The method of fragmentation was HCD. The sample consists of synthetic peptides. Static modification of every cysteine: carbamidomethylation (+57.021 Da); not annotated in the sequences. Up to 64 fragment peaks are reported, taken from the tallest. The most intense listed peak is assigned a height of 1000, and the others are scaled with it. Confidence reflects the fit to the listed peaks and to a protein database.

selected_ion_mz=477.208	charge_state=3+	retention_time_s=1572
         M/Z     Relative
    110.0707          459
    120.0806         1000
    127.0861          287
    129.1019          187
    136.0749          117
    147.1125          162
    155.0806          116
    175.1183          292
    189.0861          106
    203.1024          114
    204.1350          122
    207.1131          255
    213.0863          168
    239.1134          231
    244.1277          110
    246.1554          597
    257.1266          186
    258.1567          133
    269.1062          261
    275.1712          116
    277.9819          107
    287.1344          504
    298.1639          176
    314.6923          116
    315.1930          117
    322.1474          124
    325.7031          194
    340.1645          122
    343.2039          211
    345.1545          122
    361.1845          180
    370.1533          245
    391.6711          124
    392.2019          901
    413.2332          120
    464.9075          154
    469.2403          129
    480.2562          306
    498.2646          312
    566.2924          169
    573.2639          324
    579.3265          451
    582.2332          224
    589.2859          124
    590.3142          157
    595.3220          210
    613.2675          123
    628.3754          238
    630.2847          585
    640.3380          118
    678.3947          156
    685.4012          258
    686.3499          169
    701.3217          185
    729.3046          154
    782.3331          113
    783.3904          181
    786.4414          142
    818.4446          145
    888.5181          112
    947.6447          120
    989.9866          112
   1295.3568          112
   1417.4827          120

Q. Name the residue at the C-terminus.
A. Arginine [R].

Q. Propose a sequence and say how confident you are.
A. MHTPDFAGPDDAR (0.99)

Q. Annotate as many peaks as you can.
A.
| m/z | ion |
|---|---|
| 120.0806 | immonium F |
| 246.1554 | y2 |
| 630.2847 | y6 |
| 287.1344 | y5²⁺ |
| 110.0707 | immonium H |
| 573.2639 | y5 |
| 175.1183 | y1 |
| 269.1062 | b2 |
| 370.1533 | b3 |
| 582.2332 | b5 |
| 701.3217 | y7 |
| 361.1845 | y3 |
| 729.3046 | b6 |
| 391.6711 | b7-H2O²⁺ |
| 782.3331 | b7-H2O |

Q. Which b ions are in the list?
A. b2, b3, b5 and b6.

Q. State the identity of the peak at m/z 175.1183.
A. m/z: 175.1183 | Ion: y1 | Description: the last residue (R), charge 1+

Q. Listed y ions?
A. y1, y2, y3, y5, y6 and y7.